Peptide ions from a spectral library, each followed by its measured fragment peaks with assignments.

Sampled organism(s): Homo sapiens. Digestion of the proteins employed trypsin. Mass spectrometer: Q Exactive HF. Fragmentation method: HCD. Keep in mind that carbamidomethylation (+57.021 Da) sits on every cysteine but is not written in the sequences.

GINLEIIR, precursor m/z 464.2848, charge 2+
	102.0554,4 imm E
	102.4313,3
	104.0534,17
	110.0717,14
	113.2609,3
	120.0811,34
	129.1023,3
	133.0320,4
	135.6192,3
	136.0761,6
	143.1180,100 a2
	144.0809,3
	150.0585,11
	171.1129,24 b2
	174.8246,3
	175.0901,32
	175.1192,43 y1
	178.5886,3
	183.1131,4
	199.1080,4
	200.1396,13 internal IN-CO
	203.0848,32
	207.1132,28
	210.9805,17
	227.1025,6
	228.1342,12 internal IN
	271.1765,6 y2-NH3
	285.1550,6 b3
	288.2029,16 y2
	304.2131,4
	307.1874,14
	316.1690,3
	322.1872,3
	330.0245,3
	340.1862,5
	357.1761,5 internal NLE
	359.0285,6
	361.0265,32
	387.2711,13
	398.2442,3 b4
	401.2872,22 y3
	431.0869,6
	445.6267,3
	512.3152,4 y4-H2O
	516.3132,13
	530.3303,33 y4
	563.3282,5
	613.3672,64
	643.4145,22 y5
	692.3730,5
	726.4498,14
	740.4302,17 y6-NH3
	757.4572,50 y6
	797.4847,14
Posterior probability: 0.99

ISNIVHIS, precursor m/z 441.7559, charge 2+
	102.0557,4
	110.0718,100 imm H
	115.0868,6
	120.0812,59
	129.0662,5
	129.1025,26
	130.0865,7
	136.0760,43
	147.1132,14
	155.0820,6
	155.1184,4
	156.0768,5
	159.0766,13
	173.1287,61 a2
	175.1190,29
	177.1034,4
	183.1136,5 b2-H2O
	186.1240,5
	187.1082,26
	191.1188,5
	199.1808,21
	200.1398,20
	201.1236,38 b2
	202.0826,28
	207.1129,8
	209.1401,5
	212.3510,14
	214.1188,28
	220.1092,5
	223.1564,29
	227.1763,6
	228.1347,23 y4++
	235.1199,5
	237.1347,42
	251.1499,72
	272.1674,6
	282.2264,6
	283.1854,6
	299.2076,6
	300.2116,23
	307.1437,4
	315.1659,37 b3
	327.2040,8 internal NIV
	328.2059,15
	350.2180,38 internal IVH
	356.1930,97 y3
	414.2348,17 internal SNIV
	436.2645,5
	446.2707,7
	447.2339,4
	455.2618,23 y4
	464.2624,37 internal NIVH
	506.2712,5
	523.3002,18
	543.3237,5
	551.2946,55
	568.3406,14 y5
	577.3414,12
	636.3823,6 a6
	647.3479,6 b6-NH3
	664.3746,27 b6
	682.3904,7 y6
	696.3112,4
	769.4224,29 y7
Posterior probability: 0.99

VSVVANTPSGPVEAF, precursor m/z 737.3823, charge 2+
	102.0554,16 imm E
	110.0717,28
	120.0810,79 imm F
	141.1022,14
	155.0817,12
	156.0768,57
	159.1130,10 a2
	166.0863,100 y1
	169.0973,23 b2-H2O
	169.1334,22
	171.1128,9
	173.0919,12
	187.1079,18 b2
	197.1287,9
	199.1441,9
	201.0870,17
	216.0982,13
	217.1333,15
	224.1032,7
	226.1553,8
	227.1141,11
	237.1232,46 y2
	245.1288,15
	254.1499,9 internal GPV
	268.1654,57 b3-H2O
	285.1557,9 internal VAN
	286.1760,32 b3
	287.1344,9 internal ANT
	298.1400,12
	314.1458,9
	316.1665,7
	326.1705,19 internal PVE
	339.2022,24
	348.1554,7 y3-H2O
	357.2135,16 internal SVVA
	357.2500,13 a4
	383.1925,10 internal GPVE
	385.2455,13 b4
	386.2041,9 internal VANT
	397.2086,10 internal PVEA
	410.2409,14
	413.1676,13
	427.2298,10
	438.2344,23 internal PSGPV
	454.2304,11
	521.2713,11
	536.2828,10
	539.2832,9
	549.2667,10
	554.2944,9
	562.2867,9 y5
	567.2770,26 internal PSGPVE
	638.3134,23
	639.3107,35
	654.3463,8 b7-NH3
	664.2935,9
	668.3246,12
	671.3727,12 b7
	689.2774,7
	786.3760,10
	803.3946,26 y8
	895.4543,9 b10-NH3
	1159.4867,8
	1230.5248,10
Posterior probability: 0.99